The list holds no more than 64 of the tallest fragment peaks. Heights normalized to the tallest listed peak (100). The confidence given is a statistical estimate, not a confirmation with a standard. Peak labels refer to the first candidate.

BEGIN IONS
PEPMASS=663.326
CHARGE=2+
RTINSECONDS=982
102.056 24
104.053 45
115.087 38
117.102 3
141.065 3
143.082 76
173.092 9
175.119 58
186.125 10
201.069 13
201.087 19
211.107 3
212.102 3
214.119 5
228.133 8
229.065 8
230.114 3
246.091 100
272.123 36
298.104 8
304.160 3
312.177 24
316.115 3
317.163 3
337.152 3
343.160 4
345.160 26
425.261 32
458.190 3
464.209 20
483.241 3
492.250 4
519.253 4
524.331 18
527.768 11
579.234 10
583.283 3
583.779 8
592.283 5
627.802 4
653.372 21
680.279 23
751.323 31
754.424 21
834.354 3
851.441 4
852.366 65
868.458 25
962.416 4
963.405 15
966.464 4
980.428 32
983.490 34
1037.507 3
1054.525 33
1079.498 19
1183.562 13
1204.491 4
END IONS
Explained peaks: {"imm. E": 102.056, "a_2": 115.087, "b_2": 143.082, "AE-CO internal": 173.092, "y_1": 175.119, "AE internal": 201.087, "b_3": 272.123, "EAD-H2O internal": 298.104, "y_2": 312.177, "EAD internal": 316.115, "b_4": 343.160, "y_3": 425.261, "b_5": 458.190, "y_8-H2O^2+": 483.241, "y_8^2+": 492.250, "y_9-NH3^2+": 519.253, "y_4": 524.331, "y_9^2+": 527.768, "y_10-H2O^2+": 583.283, "y_10-NH3^2+": 583.779, "y_10^2+": 592.283, "y_11^2+": 627.802, "y_5": 653.372, "y_6": 754.424, "y_7-NH3": 851.441, "y_7": 868.458, "y_8-NH3": 966.464, "y_8": 983.490, "y_9-NH3": 1037.507, "y_9": 1054.525, "y_10": 1183.562}
Shortlist:
* AAEADNTEVLHR [0.99]
Formula: C54H88N18O21; Theoretical neutral mass: 1324.6371 Da; Intensity explained: 54%; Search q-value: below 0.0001; Protein: Class I glutamine amidotransferase family protein (MXAN_3825, Q1D5R6); Protein positions: 210-221; Taxon: Myxococcus xanthus; Order not fixed by the main ion series: none

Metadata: The origin of the sample is Myxococcus xanthus DK 1622. The sample: strain: DK1622 derivative. The digest was prepared with trypsin. Source instrument: Q Exactive.